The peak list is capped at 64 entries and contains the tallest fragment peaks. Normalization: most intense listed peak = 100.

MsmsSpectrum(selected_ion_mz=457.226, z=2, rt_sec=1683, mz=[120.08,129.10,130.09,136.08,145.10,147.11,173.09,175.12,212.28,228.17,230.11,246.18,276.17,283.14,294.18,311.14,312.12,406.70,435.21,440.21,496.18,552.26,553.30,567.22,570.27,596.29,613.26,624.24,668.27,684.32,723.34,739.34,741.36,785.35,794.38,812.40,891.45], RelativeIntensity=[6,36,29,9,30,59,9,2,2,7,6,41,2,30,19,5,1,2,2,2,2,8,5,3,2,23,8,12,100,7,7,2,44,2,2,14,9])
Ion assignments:
| m/z | ion |
|---|---|
| 147.11 | y1 +K |
| 246.18 | y2 +V |
| 440.21 | y4 +GD(+21.98) |
| 553.30 | y5 +I |
| 741.36 | y7 +GM |
| 812.40 | y8 +A |
| 406.70 | y8^2+ |
| 173.09 | b2 +TA |
| 230.11 | b3 +G |
| 668.27 | b7 |
| 129.10 | y1-H2O |
| 130.09 | y1-NH3 |
| 228.17 | y2-H2O |
| 723.34 | y7-H2O |
| 145.10 | a2 |
Likeliest peptide: TAGMIGDVK, carrying a sodium ion in place of a proton (+21.982 Da) at an undetermined site, high
Protein's organism: Brucella abortus | Neutral mass: 912.437 Da

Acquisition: Organism of origin: Brucella abortus. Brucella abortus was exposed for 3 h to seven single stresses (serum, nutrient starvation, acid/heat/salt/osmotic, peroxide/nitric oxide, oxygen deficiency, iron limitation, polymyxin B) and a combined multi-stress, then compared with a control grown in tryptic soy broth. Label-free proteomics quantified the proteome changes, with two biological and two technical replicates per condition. Protein cleavage by trypsin. Acquired on Q Exactive.